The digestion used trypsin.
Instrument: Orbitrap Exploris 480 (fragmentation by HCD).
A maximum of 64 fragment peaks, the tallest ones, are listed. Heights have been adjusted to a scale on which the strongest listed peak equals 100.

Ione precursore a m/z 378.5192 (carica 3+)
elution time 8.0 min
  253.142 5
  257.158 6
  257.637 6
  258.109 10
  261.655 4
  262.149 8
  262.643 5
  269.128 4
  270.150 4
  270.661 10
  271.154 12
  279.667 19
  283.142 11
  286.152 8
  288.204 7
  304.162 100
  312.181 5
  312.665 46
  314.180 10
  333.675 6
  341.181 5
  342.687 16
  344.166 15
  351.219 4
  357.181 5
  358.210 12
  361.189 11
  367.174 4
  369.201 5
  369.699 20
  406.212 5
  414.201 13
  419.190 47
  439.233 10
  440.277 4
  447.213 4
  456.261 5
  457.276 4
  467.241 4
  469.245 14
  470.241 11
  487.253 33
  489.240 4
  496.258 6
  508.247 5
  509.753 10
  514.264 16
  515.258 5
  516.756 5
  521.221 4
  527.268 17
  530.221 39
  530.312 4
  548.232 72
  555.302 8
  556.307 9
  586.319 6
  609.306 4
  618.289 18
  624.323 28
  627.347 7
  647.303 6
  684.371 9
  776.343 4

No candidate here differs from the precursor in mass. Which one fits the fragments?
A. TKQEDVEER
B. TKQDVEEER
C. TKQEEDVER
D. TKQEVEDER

D, i.e. TKQEVEDER.

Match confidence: near certain
Explained peaks: internal QE at 258.109, y2-H2O at 286.152, y2 at 304.162, b3-NH3 at 341.181, internal QEV at 357.181, b3 at 358.210, y3 at 419.190, b4-H2O at 469.245, b4 at 487.253, y8²⁺ at 516.756, y4-H2O at 530.221, y4 at 548.232, b5 at 586.319, y5 at 647.303, y6 at 776.343